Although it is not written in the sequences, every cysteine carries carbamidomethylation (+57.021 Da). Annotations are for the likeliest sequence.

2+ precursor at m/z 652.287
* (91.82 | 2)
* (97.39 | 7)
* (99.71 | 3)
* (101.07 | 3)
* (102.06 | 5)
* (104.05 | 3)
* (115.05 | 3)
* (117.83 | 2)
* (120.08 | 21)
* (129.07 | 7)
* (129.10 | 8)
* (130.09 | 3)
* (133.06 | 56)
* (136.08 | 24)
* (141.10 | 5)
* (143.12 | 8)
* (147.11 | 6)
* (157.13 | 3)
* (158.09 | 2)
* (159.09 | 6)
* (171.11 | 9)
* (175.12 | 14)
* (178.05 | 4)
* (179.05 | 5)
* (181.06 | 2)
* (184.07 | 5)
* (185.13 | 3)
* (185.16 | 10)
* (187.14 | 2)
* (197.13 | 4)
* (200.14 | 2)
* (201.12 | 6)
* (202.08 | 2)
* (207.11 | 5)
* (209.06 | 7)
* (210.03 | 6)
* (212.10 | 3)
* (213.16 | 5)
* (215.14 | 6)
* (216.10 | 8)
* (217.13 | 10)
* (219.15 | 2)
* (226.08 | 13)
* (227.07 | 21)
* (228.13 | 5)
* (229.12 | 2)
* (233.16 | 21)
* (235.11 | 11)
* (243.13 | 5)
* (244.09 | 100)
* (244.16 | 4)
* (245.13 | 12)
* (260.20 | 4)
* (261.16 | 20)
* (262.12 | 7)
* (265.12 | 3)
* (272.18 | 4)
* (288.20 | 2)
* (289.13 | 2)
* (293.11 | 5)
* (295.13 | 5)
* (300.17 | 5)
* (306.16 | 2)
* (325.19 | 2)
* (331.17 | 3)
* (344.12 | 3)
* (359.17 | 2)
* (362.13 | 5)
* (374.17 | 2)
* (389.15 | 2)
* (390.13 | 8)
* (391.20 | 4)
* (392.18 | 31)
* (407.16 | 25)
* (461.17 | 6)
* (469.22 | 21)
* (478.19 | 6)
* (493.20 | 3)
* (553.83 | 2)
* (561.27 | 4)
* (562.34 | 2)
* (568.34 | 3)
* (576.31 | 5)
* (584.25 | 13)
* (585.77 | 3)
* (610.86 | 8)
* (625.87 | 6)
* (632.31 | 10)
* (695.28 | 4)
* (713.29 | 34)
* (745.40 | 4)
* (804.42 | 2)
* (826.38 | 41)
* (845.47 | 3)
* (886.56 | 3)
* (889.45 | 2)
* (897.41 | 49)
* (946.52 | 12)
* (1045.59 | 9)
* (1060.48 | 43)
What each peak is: 175.12 [y_1], 306.16 [y_2], 469.22 [y_3], 584.25 [y_4], 713.29 [y_5], 826.38 [y_6], 897.41 [y_7], 1060.48 [y_8], 244.09 [b_2], 407.16 [b_3], 478.19 [b_4], 158.09 [y_1-17], 289.13 [y_2-17], 695.28 [y_5-18], 585.77 [y_9-18(2+)], 226.08 [b_2-18], 227.07 [b_2-17], 389.15 [b_3-18], 390.13 [b_3-17], 461.17 [b_4-17], 216.10 [a_2], 157.13 [internal-AI-28], 185.13 [internal-AI], 207.11 [internal-YA-28], 215.14 [internal-IE-28], 235.11 [internal-YA], 243.13 [internal-IE], 101.07 [Imm-Q], 102.06 [Imm-E], 104.05 [Imm-M], 136.08 [Imm-Y]
Candidate sequences: {"DQYAIEDYMR": "99%"}
Molecular formula: C56H82N14O20S | Theoretical neutral mass: 1302.5551 Da | Matched intensity: 52% | Cleavages seen: 8 of 9 | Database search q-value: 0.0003 | Precursor neutral mass: 1302.559 Da | Residues whose order the peaks leave open: D1-Q2

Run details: Taxon: Porites lobata. Experimental condition: material: coral fragment; extract: host S9 post-mitochondrial protein fraction, tryptic digest. Proteins were subjected to digestion with trypsin. Mass spectrometer: Q Exactive. Fragmentation method: HCD.